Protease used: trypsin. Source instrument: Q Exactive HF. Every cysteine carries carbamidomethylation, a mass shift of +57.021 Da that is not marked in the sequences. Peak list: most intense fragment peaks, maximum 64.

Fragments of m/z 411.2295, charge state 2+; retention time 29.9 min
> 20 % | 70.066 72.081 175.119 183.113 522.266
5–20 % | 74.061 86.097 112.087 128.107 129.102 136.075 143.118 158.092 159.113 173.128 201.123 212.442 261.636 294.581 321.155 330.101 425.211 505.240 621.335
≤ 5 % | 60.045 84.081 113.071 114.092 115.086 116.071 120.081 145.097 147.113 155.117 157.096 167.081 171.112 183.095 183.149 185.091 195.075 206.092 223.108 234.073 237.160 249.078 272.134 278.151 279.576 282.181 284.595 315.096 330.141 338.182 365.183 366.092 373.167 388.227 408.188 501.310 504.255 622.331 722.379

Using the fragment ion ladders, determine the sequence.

Precursor m/z 411.2295 at 2+ works out to 820.444 Da neutral mass.

With water plus a proton (19.018) as the starting point, the y ladder from the C-terminus reads:
y1 175.119: +156.101 = R
y2 338.182: +163.063 = Y
y3 425.211: +87.029 = S
y4 522.266: +97.055 = P
y5 621.335: +99.069 = V
y6 722.379: +101.044 = T
From the last y ion to the intact peptide (MH+): 99.07 = V

The spectrum is assigned to VTVPSYR, calculated mass 820.444 Da.

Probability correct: 99%
Fragment matches: 175.119 is y1, 338.182 is y2, 425.211 is y3, 522.266 is y4, 261.636 is y4(2+), 621.335 is y5, 722.379 is y6, 201.123 is b2, 158.092 is y1-NH3, 321.155 is y2-NH3, 408.188 is y3-NH3, 504.255 is y4-H2O, 505.240 is y4-NH3, 183.113 is b2-H2O, 282.181 is b3-H2O, 173.128 is a2, 157.096 is int PS-CO, 167.081 is int PS-H2O, 185.091 is int PS, 60.045 is immonium S, 70.066 is immonium P, 72.081 is immonium V, 74.061 is immonium T, 112.087 is immonium R-NH3, 136.075 is immonium Y